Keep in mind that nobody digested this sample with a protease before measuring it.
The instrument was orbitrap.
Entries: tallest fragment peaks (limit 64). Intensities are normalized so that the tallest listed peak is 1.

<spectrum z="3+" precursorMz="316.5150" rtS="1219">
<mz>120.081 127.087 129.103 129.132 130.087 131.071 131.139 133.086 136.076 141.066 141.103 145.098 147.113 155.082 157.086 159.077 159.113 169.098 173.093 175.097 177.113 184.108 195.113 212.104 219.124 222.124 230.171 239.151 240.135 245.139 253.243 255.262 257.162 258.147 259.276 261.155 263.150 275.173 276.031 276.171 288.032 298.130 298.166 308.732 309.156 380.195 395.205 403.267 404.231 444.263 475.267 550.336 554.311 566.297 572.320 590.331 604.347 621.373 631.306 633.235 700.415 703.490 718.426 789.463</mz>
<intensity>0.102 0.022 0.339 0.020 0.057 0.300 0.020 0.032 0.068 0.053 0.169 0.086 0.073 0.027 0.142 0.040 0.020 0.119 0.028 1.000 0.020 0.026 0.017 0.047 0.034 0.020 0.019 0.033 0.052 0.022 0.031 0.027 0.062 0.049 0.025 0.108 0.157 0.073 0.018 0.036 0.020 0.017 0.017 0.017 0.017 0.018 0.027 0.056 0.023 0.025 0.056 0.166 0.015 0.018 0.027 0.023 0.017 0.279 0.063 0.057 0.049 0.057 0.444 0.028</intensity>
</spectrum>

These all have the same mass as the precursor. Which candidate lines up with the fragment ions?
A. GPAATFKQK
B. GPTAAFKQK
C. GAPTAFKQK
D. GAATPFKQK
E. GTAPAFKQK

E
Number of matched b and y ions: 5 for A, 6 for B, 5 for C, 4 for D and 8 for E.

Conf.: 99%
Assigned peaks:
immonium F	120.081
y1-H2O	129.103
y1-NH3	130.087
b2-H2O	141.066
y1	147.113
b2	159.077
b3-H2O	212.104
internal-APA	240.135
y2-H2O	257.162
y2-NH3	258.147
y2	275.173
b4-H2O	309.156
b5-H2O	380.195
y3	403.267
internal-FKQ	404.231
internal-PAFK	444.263
internal-AFKQ	475.267
y4	550.336
internal-PAFKQ	572.320
y5-NH3	604.347
y5	621.373
y6	718.426
y7	789.463